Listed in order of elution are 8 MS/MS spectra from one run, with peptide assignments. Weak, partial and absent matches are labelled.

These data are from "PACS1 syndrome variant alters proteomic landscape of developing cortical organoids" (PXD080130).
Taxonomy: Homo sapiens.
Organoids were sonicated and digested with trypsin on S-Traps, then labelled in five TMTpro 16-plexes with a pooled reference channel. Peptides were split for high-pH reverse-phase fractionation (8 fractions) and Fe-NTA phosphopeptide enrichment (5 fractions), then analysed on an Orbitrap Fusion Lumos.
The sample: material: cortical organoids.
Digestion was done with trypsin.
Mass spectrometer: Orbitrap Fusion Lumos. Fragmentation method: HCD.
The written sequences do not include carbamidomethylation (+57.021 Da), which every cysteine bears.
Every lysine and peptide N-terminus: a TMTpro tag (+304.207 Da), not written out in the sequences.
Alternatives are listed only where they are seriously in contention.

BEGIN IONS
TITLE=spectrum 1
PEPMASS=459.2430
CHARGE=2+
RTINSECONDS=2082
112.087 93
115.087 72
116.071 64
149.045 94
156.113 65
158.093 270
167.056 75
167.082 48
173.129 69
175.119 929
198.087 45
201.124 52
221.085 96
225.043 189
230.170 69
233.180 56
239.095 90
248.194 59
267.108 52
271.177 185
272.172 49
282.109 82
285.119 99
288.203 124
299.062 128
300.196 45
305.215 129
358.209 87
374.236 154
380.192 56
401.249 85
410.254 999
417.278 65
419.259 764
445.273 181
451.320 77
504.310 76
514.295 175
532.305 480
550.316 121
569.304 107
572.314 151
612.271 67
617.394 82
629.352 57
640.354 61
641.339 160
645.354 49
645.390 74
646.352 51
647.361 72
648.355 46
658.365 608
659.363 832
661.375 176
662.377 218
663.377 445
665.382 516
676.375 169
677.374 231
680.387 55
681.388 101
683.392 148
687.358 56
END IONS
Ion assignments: none
Proposed peptides: no peptide assigned
Neutral mass: 916.471 Da

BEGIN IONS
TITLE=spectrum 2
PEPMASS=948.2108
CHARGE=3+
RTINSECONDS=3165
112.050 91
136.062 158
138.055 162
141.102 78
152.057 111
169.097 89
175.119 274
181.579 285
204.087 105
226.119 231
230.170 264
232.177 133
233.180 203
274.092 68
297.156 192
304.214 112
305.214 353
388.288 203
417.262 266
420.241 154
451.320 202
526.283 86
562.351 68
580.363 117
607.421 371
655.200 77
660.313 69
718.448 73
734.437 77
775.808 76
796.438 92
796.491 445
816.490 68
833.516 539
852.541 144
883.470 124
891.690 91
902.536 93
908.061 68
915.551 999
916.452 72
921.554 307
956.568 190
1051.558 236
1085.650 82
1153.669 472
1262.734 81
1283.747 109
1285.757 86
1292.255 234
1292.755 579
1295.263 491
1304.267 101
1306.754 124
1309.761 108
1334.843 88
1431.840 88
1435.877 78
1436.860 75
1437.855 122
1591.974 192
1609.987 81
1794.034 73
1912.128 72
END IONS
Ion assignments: none
Proposed peptides: no reliable match
Neutral mass: 2841.611 Da

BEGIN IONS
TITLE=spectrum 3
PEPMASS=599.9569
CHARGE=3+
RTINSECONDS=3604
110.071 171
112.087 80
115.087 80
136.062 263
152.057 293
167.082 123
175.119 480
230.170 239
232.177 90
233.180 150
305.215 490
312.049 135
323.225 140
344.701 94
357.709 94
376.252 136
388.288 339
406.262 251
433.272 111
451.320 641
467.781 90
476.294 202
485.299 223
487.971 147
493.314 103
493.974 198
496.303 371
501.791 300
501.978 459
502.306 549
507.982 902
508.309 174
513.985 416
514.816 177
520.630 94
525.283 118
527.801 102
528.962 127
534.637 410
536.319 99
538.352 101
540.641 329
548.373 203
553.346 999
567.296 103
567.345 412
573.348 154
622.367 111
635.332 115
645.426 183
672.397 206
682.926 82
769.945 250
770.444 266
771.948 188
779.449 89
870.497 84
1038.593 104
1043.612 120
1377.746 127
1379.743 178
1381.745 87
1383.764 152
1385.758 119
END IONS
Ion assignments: none
Proposed peptides: unassigned
Neutral mass: 1796.849 Da

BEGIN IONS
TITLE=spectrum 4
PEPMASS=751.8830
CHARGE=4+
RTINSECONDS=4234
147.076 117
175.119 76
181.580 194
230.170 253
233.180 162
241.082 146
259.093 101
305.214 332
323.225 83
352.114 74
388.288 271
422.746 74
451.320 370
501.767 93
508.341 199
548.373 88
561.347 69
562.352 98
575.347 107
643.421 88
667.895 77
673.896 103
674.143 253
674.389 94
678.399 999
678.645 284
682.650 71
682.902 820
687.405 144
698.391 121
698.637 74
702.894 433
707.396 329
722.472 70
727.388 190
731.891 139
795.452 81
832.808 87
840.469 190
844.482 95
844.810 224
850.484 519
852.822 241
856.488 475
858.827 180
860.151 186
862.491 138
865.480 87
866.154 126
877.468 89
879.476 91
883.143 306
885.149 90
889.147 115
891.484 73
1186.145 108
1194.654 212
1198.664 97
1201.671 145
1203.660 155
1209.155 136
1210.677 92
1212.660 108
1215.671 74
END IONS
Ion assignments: none
Proposed peptides: no peptide assigned
Neutral mass: 3003.503 Da

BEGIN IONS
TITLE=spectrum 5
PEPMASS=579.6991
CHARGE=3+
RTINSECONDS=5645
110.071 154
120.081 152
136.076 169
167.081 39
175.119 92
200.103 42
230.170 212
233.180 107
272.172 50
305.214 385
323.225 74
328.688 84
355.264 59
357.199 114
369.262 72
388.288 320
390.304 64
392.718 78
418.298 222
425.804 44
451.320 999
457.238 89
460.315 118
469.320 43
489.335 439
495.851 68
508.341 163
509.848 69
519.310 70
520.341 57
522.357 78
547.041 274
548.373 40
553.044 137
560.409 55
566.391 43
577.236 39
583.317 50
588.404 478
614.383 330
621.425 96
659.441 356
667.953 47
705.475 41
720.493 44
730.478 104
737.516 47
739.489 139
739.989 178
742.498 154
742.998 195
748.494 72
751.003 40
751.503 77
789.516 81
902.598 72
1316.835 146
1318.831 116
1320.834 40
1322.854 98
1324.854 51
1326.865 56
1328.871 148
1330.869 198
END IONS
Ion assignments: 451.32: y_1 +K; 508.34: y_2 +G; 489.34: b_2 +AI; 588.40: b_3 +V; 659.44: b_4 +A; 560.41: a_3; 305.21: cleaved tag
Proposed peptides: {"AIVAIGDTLAGK": 0.50}
Neutral mass: 1736.075 Da

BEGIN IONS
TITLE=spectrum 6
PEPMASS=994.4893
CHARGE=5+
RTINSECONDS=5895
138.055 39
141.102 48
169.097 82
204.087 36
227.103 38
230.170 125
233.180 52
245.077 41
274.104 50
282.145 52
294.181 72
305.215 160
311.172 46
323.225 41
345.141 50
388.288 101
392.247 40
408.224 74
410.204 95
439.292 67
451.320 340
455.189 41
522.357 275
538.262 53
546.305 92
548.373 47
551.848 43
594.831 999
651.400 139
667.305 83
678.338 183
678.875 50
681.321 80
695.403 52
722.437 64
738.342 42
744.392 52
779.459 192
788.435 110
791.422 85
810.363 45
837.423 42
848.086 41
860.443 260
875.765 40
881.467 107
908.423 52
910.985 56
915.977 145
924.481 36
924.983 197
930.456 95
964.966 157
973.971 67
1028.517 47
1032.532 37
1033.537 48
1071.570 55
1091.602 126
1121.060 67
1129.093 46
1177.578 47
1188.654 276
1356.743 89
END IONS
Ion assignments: none
Proposed peptides: not identified
Neutral mass: 4967.410 Da

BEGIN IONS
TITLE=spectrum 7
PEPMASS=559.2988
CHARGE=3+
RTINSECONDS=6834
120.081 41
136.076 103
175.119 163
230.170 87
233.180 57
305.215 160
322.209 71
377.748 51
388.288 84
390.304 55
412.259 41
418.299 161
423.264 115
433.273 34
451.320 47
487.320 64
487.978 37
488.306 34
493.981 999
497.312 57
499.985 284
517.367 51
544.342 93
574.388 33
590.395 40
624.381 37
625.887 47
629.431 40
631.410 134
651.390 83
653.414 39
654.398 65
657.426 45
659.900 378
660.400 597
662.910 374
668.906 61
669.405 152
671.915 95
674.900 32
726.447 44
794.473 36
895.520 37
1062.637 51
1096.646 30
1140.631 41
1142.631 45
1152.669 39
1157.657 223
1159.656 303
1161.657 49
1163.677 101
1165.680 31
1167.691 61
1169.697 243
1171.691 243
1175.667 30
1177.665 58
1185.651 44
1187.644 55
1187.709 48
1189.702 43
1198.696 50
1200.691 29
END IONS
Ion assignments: none
Proposed peptides: unassigned
Neutral mass: 1674.875 Da

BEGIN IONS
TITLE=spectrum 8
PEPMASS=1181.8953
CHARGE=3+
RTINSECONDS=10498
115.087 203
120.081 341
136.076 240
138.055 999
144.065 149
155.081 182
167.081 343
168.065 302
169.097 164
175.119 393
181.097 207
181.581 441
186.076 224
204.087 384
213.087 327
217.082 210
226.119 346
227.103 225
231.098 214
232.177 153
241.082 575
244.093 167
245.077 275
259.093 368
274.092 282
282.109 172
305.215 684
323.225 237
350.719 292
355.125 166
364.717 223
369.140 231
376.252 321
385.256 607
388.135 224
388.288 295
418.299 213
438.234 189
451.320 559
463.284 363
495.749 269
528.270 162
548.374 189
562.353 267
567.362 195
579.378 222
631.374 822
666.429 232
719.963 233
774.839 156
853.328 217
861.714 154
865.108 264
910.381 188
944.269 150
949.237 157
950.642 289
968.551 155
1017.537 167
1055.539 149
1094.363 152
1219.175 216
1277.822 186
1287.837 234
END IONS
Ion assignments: none
Proposed peptides: none found
Neutral mass: 3542.664 Da